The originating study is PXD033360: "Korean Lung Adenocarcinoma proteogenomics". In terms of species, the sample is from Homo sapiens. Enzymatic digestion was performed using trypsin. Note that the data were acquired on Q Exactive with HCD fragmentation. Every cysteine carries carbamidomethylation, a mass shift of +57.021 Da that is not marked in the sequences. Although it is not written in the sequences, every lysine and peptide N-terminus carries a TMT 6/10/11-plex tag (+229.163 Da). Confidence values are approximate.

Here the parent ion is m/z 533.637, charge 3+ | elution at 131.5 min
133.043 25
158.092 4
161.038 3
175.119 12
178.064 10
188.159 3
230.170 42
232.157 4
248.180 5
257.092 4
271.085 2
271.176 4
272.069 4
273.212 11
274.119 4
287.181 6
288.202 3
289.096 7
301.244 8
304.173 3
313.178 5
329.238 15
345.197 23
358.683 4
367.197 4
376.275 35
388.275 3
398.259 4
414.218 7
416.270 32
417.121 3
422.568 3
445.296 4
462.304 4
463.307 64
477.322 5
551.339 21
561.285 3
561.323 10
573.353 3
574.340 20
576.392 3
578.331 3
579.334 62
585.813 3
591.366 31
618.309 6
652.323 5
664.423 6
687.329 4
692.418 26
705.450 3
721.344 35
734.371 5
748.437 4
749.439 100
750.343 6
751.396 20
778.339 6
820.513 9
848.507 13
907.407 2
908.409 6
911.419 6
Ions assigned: y_1 +K at 376.275, y_2 +S at 463.307, y_2 2+ at 232.157, y_3 +Q at 591.366, y_4 +C at 751.396, b_1 +V at 329.238, b_2 +S at 416.270, b_3 +Y at 579.334, b_4 +I at 692.418, b_5 +G at 749.439, b_6 +V at 848.507, y_2-H2O at 445.296, y_3-H2O at 573.353, y_3-NH3 at 574.340, y_3-H2O 2+ at 287.181, y_4-NH3 at 734.371, y_4-H2O 2+ at 367.197, b_2-H2O at 398.259, b_3-H2O at 561.323, a_1 at 301.244, a_2 at 388.275, a_3 at 551.339, a_4 at 664.423, a_6 at 820.513, int CQ at 289.096, imm. C(cam) at 133.043, tag ion at 230.170
Sequences that fit: {"VSYIGVCQSK": "99%"}
Mods: only the fixed ones
Chemical formula: C65[13C]8H121N15[15N]2O20S
Explained intensity: 72%
Bond coverage: 9 of 9
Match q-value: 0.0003
Observed mass: 1597.889 Da
Order not fixed by the main ion series: none